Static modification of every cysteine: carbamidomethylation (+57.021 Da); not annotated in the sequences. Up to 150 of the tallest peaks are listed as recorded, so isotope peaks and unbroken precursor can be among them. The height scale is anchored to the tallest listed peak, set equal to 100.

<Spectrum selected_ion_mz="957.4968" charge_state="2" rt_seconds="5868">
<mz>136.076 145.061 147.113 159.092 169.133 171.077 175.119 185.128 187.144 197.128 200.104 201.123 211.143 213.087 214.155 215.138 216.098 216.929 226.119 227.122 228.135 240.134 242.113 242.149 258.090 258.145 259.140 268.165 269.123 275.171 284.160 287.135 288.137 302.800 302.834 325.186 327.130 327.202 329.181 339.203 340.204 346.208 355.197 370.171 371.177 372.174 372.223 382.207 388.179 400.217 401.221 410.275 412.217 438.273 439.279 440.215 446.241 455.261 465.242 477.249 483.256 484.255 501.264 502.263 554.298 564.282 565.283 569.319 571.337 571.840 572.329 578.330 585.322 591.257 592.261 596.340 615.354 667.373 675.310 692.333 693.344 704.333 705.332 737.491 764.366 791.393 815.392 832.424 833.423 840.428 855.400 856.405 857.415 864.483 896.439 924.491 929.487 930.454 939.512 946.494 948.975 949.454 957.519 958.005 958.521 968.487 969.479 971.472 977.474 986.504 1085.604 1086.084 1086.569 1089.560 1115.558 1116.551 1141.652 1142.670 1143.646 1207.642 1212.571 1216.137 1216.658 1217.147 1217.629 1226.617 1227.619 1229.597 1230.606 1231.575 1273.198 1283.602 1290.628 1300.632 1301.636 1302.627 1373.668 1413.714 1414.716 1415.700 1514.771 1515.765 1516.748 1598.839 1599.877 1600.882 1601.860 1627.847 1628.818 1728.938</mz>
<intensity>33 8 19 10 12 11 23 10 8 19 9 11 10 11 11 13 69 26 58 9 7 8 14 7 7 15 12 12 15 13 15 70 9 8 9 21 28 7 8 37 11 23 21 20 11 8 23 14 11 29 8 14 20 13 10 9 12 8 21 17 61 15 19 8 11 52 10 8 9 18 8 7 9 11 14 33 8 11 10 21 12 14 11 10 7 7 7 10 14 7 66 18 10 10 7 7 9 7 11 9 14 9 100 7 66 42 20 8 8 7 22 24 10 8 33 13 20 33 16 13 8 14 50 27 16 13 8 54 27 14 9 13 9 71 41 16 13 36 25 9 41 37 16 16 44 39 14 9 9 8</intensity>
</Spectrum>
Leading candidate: SGAALTLANFIYQSMAQK (99%)
PTMs: none
Elemental formula: C85H136N22O26S
Share of listed intensity explained: 45%
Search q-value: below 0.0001
Neutral mass: 1912.979 Da
Assignments:
m/z 136.076: immonium Y
m/z 145.061: b2
m/z 147.113: y1
m/z 185.128: internal AL
m/z 187.144: internal LT-CO
m/z 197.128: internal LT-H2O
m/z 200.104: internal AQ
m/z 215.138: internal LT
m/z 216.098: b3
m/z 258.145: y2-NH3
m/z 259.140: a4
m/z 269.123: b4-H2O
m/z 275.171: y2
m/z 287.135: b4
m/z 288.137: b4 13C
m/z 329.181: y3-NH3
m/z 346.208: y3
m/z 372.223: a5
m/z 382.207: b5-H2O
m/z 400.217: b5
m/z 401.221: b5 13C
m/z 446.241: internal LANF
m/z 477.249: y4
m/z 483.256: b6-H2O
m/z 484.255: b6-H2O 13C
m/z 501.264: b6
m/z 502.263: b6 13C
m/z 564.282: y5
m/z 565.283: y5 13C
m/z 596.340: b7-H2O
m/z 667.373: b8-H2O
m/z 675.310: y6-NH3
m/z 692.333: y6
m/z 855.400: y7
m/z 856.405: y7 13C
m/z 857.415: y7 13C2
m/z 946.494: b10
m/z 948.975: parent-NH3²⁺
m/z 968.487: y8
m/z 1115.558: y9
m/z 1212.571: y10-NH3
m/z 1229.597: y10
m/z 1230.606: y10 13C
m/z 1283.602: y11-NH3
m/z 1300.632: y11
m/z 1301.636: y11 13C
m/z 1413.714: y12
m/z 1414.716: y12 13C
m/z 1514.771: y13
m/z 1515.765: y13 13C
m/z 1627.847: y14

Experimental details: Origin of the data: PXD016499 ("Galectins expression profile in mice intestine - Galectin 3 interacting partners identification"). Organism: Mus musculus. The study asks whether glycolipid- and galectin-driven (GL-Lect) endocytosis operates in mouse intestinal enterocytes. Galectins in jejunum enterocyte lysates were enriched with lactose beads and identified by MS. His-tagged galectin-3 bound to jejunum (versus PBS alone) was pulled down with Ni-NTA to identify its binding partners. Proteins were proteolysed with trypsin. Fragment ions were generated by HCD.